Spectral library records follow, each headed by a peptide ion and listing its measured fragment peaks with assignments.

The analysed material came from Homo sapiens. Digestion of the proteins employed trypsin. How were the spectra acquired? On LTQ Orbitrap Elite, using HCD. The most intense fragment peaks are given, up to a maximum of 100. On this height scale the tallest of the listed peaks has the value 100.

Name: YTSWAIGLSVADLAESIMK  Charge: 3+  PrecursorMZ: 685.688
* 129.102 (13%) "y1-H2O"
* 130.086 (11%) "y1-NH3"
* 136.076 (62%) "imm Y"
* 143.117 (15%) "IG-CO internal"
* 147.113 (20%) "y1"
* 159.092 (22%) "imm W"
* 159.112 (32%) "SV-CO internal"
* 171.113 (14%) "IG internal"
* 183.111 (10%) "LS-H2O internal"
* 185.126 (13%) "AI internal"
* 186.611 (10%)
* 187.107 (11%) "SV internal"
* 192.102 (17%)
* 201.123 (23%) "LS internal"
* 237.122 (30%) "a2"
* 240.133 (40%)
* 246.123 (13%) "SW-CO internal"
* 248.703 (8%)
* 265.118 (30%) "b2"
* 274.116 (11%) "SW internal"
* 278.154 (46%) "y2"
* 286.137 (10%) "VAD internal"
* 327.142 (10%) "SWA-H2O internal"
* 334.136 (15%) "b3-H2O"
* 345.155 (14%) "SWA internal"
* 373.170 (10%) "SVAD internal"
* 383.192 (15%)
* 391.235 (14%) "y3"
* 428.188 (12%)
* 446.203 (10%) "TSWA internal"
* 478.267 (42%) "y4"
* 500.223 (11%)
* 516.219 (10%)
* 543.280 (13%)
* 557.260 (10%)
* 581.276 (11%)
* 591.261 (18%) "b5-H2O"
* 607.314 (52%) "y5"
* 609.267 (18%) "b5"
* 666.290 (12%)
* 677.320 (14%)
* 678.353 (100%) "y6"
* 687.337 (10%)
* 694.351 (13%) "a6"
* 704.341 (16%) "b6-H2O"
* 722.347 (21%) "b6"
* 761.341 (12%)
* 779.365 (12%) "b7"
* 791.427 (41%) "y7"
* 906.457 (84%) "y8"
* 915.484 (11%)
* 961.475 (22%) "b9-H2O"
* 977.492 (90%) "y9"
* 1076.571 (21%) "y10"
* 1163.604 (18%) "y11"
* 1164.621 (12%)
Confidence: 99%

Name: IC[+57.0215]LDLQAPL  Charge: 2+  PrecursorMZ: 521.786
* 120.081 (6%)
* 129.102 (1%)
* 131.118 (3%)
* 133.042 (3%) "imm C(cam)"
* 136.075 (3%)
* 141.102 (3%) "AP-CO internal"
* 169.096 (4%) "AP internal"
* 183.148 (2%)
* 200.104 (2%) "QA internal"
* 201.123 (2%)
* 202.569 (1%)
* 229.154 (100%) "y2"
* 230.130 (1%)
* 242.149 (4%) "LQ internal"
* 246.126 (4%) "a2"
* 257.094 (1%)
* 274.122 (12%) "b2"
* 300.194 (6%) "y3"
* 300.229 (1%)
* 313.185 (4%) "LQA internal"
* 328.237 (1%)
* 342.196 (2%)
* 345.155 (3%)
* 357.175 (5%) "DLQ internal"
* 372.184 (2%)
* 387.205 (2%) "b3"
* 389.149 (17%) "C[+57.0215]LD internal"
* 390.147 (2%)
* 411.223 (1%) "y4-NH3"
* 425.238 (1%)
* 428.211 (5%) "DLQA internal"
* 456.187 (1%)
* 470.255 (2%)
* 470.599 (1%)
* 474.234 (2%) "a4"
* 485.225 (1%)
* 502.230 (15%) "b4"
* 528.248 (2%)
* 541.292 (2%)
* 573.268 (2%)
* 587.320 (3%) "a5"
* 597.279 (1%)
* 610.316 (1%)
* 612.277 (1%)
* 615.313 (4%) "b5"
* 630.287 (3%)
* 632.334 (1%)
* 684.294 (2%)
* 693.366 (1%)
* 699.394 (1%)
* 701.329 (5%)
* 743.373 (2%) "b6"
* 814.406 (2%) "b7"
* 815.421 (1%)
Confidence: 99%

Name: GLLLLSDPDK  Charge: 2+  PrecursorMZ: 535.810
* 120.080 (17%)
* 129.102 (10%) "y1-H2O"
* 130.086 (5%) "y1-NH3"
* 133.043 (2%)
* 136.075 (2%)
* 143.118 (51%) "a2"
* 147.112 (15%) "y1"
* 159.091 (3%)
* 171.112 (35%) "b2"
* 179.048 (3%)
* 183.111 (2%) "LS-H2O internal"
* 185.093 (3%) "DP-CO internal"
* 197.129 (2%)
* 199.107 (2%)
* 199.180 (28%) "LL-CO internal"
* 201.121 (2%) "LS internal"
* 204.133 (2%)
* 213.087 (7%) "DP internal"
* 227.175 (17%) "LL internal"
* 231.096 (2%)
* 239.175 (10%)
* 262.140 (10%) "y2"
* 284.197 (52%) "b3"
* 298.139 (4%) "LSD-H2O internal"
* 316.148 (3%) "LSD internal"
* 334.244 (1%)
* 340.253 (1%)
* 341.182 (9%) "y3-H2O"
* 352.258 (5%)
* 359.192 (100%) "y3"
* 359.235 (2%)
* 359.250 (3%)
* 369.289 (3%)
* 382.135 (2%)
* 397.281 (8%) "b4"
* 415.142 (2%) "SDPD internal"
* 456.207 (2%) "y4-H2O"
* 472.262 (1%)
* 474.218 (13%) "y4"
* 484.790 (2%)
* 528.230 (3%)
* 561.251 (44%) "y5"
* 572.372 (2%)
* 605.721 (2%)
* 631.266 (2%)
* 656.320 (4%) "y6-H2O"
* 657.338 (2%)
* 674.187 (3%)
* 674.334 (82%) "y6"
* 702.310 (4%)
* 769.407 (2%) "y7-H2O"
* 787.417 (59%) "y7"
* 787.602 (2%)
* 900.501 (21%) "y8"
Confidence: 99%

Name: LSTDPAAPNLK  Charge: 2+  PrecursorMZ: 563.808
* 120.080 (1%)
* 125.107 (3%)
* 129.066 (1%)
* 129.102 (6%) "y1-H2O"
* 130.086 (4%) "y1-NH3"
* 136.075 (7%)
* 141.102 (2%) "PA-CO internal"
* 143.081 (2%) "AA internal"
* 147.113 (8%) "y1"
* 155.117 (7%)
* 159.091 (1%)
* 161.092 (2%) "ST-CO internal"
* 169.097 (6%) "PA internal"
* 171.076 (10%) "ST-H2O internal"
* 173.128 (24%) "a2"
* 175.118 (2%)
* 181.061 (1%)
* 183.113 (9%) "b2-H2O"
* 185.092 (2%) "DP-CO internal"
* 187.144 (1%)
* 189.087 (6%) "ST internal"
* 199.071 (5%) "TD-H2O internal"
* 201.123 (24%) "b2"
* 212.103 (7%) "PN internal"
* 213.086 (2%) "DP internal"
* 217.081 (7%) "TD internal"
* 240.134 (7%) "PAA internal"
* 242.185 (1%) "y2-H2O"
* 256.164 (1%)
* 260.197 (5%) "y2"
* 266.149 (3%)
* 268.093 (2%)
* 283.138 (1%) "APN internal"
* 284.123 (3%) "DPA internal"
* 284.160 (9%) "b3-H2O"
* 286.104 (8%) "STD-H2O internal"
* 296.123 (1%)
* 304.114 (6%) "STD internal"
* 309.193 (1%)
* 325.187 (8%) "PNL internal"
* 333.190 (2%)
* 343.199 (1%)
* 355.161 (2%) "DPAA internal"
* 355.713 (51%) "y7²⁺"
* 357.209 (1%) "y3-NH3"
* 373.169 (2%)
* 374.238 (2%) "y3"
* 381.175 (2%)
* 395.707 (2%)
* 396.219 (3%)
* 399.186 (3%) "b4-H2O"
* 413.225 (2%) "y8²⁺"
* 417.198 (6%) "b4"
* 451.227 (3%) "PAAPN internal"
* 453.280 (3%) "y4-H2O"
* 454.267 (5%) "y4-NH3"
* 454.744 (4%) "y9-H2O²⁺"
* 455.252 (3%)
* 456.213 (1%)
* 471.204 (2%)
* 471.292 (65%) "y4"
* 487.212 (2%)
* 489.253 (2%)
* 499.298 (8%)
* 507.208 (2%)
* 524.317 (1%)
* 525.309 (1%)
* 536.319 (3%)
* 542.328 (21%) "y5"
* 543.245 (2%)
* 547.285 (1%)
* 582.313 (2%)
* 588.305 (1%)
* 600.295 (3%)
* 606.266 (2%)
* 613.367 (18%) "y6"
* 662.317 (1%)
* 672.335 (2%)
* 679.345 (1%)
* 692.402 (2%)
* 693.392 (3%) "y7-NH3"
* 701.358 (4%)
* 710.419 (100%) "y7"
* 710.545 (2%)
* 729.354 (6%)
* 753.329 (3%)
* 800.417 (3%)
* 825.446 (12%) "y8"
* 828.420 (3%)
* 864.410 (2%)
* 866.403 (1%)
* 867.426 (1%) "b9"
* 926.493 (13%) "y9"
* 961.473 (1%)
* 977.515 (1%)
* 995.514 (2%) "y10-H2O"
* 1013.526 (13%) "y10"
Confidence: 99%